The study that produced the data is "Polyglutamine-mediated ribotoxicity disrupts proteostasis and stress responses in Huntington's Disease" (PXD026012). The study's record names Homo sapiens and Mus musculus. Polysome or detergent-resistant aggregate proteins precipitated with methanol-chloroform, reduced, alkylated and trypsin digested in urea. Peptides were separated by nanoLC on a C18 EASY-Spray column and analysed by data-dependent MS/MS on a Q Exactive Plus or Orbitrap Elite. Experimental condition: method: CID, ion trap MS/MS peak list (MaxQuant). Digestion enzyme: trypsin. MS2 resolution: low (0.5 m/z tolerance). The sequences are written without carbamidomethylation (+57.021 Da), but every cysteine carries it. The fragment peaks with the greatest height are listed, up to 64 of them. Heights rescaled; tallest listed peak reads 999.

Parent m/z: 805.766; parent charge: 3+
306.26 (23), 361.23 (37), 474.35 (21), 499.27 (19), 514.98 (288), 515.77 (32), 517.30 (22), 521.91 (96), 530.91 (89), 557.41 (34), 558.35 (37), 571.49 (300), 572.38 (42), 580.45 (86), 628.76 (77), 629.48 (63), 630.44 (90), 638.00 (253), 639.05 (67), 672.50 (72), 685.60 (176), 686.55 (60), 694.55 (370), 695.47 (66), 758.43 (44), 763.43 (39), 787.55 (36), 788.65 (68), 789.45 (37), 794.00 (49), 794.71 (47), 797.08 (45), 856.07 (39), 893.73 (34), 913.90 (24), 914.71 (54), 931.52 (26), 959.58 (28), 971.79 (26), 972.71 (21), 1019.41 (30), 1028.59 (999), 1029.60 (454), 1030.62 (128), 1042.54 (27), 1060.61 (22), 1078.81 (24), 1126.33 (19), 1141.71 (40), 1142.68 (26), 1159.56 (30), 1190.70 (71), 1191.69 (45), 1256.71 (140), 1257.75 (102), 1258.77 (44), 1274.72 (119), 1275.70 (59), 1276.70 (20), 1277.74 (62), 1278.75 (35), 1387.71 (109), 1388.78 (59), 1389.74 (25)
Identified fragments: y3 = 361.23 | y4 = 474.35 | y8 = 931.52 | y9 = 1028.59 | y9^2+ = 514.98 | y10 = 1141.71 | y10^2+ = 571.49 | y11 = 1256.71 | y16^2+ = 893.73 | b4 = 517.30 | b5 = 630.44 | b8 = 959.58 | b9 = 1060.61 | b9^2+ = 530.91 | b10 = 1159.56 | b10^2+ = 580.45 | b11 = 1274.72 | b11^2+ = 638.00 | b12 = 1387.71 | b12^2+ = 694.55 | b19^2+ = 1078.81 | b4-H2O = 499.27 | b9-H2O = 1042.54 | b9-H2O^2+ = 521.91 | b12-H2O^2+ = 685.60 | y9 isotope = 1029.60 | y10 isotope = 1142.68 | y11 isotope = 1257.75 | b11 isotope = 1275.70 | b12 isotope = 1388.78
Best match: [Carbamyl]-MKTILSNQTVDIPENVDITLK (prob. 0.50) or MK[Carbamyl]TILSNQTVDIPENVDITLK (prob. 0.35)
The site of the modification is ambiguous.
Organism: Homo sapiens